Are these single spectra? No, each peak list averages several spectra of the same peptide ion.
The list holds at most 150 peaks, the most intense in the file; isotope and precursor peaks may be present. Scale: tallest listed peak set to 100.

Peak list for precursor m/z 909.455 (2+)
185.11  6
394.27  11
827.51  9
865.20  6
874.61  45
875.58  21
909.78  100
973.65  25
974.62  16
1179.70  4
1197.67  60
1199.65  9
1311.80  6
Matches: {"TEYNISHVTIQVERE": "fairly confident, 90%"}
Calculated mass: 1816.8955 Da
Bond coverage: 4 of 14
Residues whose order the peaks leave open: T1-Y3, N4-I5, S6-H7, T9-E15
Peaks accounted for: y7+ (874.61) | y8+ (973.65) | y10+ (1197.67) | b3+ (394.27) | y10-H2O+ (1179.70) | b7-H2O+ (827.51) | y7+ iso1 (875.58) | y8+ iso1 (974.62)

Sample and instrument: Organism: Zea mays. Fragmentation was done with HCD. Fragment tolerance: 0.5 m/z.